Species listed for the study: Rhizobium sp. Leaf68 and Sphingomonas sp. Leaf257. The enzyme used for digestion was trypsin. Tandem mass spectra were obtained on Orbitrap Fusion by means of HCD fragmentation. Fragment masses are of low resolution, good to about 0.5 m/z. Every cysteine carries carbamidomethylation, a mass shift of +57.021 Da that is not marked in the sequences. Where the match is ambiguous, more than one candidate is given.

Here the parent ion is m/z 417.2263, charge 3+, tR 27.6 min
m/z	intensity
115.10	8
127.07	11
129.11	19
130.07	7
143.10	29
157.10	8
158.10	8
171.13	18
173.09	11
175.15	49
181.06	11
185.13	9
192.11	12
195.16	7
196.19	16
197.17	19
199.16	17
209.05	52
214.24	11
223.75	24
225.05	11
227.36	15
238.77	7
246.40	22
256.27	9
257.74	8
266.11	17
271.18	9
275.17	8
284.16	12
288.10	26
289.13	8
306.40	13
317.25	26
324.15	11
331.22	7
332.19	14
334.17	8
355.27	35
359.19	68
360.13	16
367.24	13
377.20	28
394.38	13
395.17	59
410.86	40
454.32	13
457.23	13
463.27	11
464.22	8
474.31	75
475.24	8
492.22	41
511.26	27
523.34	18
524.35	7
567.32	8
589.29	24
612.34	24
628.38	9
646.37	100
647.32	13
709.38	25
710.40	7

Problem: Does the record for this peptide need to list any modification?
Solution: No modifications to list.

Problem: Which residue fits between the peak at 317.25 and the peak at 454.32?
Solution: The interval measures 137.07 and matches histidine (H), residue mass 137.06.

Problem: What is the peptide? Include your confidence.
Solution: QLGLEPTGHAAR
Confidence in the match: 99%

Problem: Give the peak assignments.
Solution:
| m/z | ion |
|---|---|
| 157.10 | y1-H2O |
| 158.10 | y1-NH3 |
| 175.15 | y1 |
| 256.27 | y5 2+ |
| 317.25 | y3 |
| 355.27 | y7 2+ |
| 454.32 | y4 |
| 511.26 | y5 |
| 523.34 | b5-H2O |
| 612.34 | y6 |
| 709.38 | y7 |
| 710.40 | y7 iso1 |

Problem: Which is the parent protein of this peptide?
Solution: Metallopeptidase TldD-related protein (N4G62_16195, A0ABU5LV29, Sphingomonas sanguinis), residues 326 to 337 (shared; other genes: 4).

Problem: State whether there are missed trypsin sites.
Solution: There are none.